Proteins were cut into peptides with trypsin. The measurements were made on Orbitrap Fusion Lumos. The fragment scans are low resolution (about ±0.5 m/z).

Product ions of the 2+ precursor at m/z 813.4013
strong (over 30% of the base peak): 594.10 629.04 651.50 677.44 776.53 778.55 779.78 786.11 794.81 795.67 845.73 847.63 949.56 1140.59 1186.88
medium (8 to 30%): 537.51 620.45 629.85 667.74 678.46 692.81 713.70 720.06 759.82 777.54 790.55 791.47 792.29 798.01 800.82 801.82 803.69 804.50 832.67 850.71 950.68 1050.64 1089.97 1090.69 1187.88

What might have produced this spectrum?
EYFPELAVGFSNPR
Est. probability: 0.99

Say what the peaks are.
y5: 620.45
y6: 677.44
y7: 776.53
y8: 847.63
y11: 1186.88
y11^2+: 594.10
y12^2+: 667.74
b4: 537.51
b8: 949.56
y6 iso1: 678.46
y7 iso1: 777.54
b8 iso1: 950.68
y11 iso1: 1187.88

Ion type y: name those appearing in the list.
y5, y6, y7, y8, y11 and y12.

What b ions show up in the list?
b4 and b8.

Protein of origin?
spermidine synthase (SELMODRAFT_271631, D8SJB9), residues 181 to 194; the same sequence is also encoded elsewhere (other genes: 1).

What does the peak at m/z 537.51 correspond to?
Ion b4 is the peak at m/z 537.51: the first 4 residues (EYFP), charge 1+.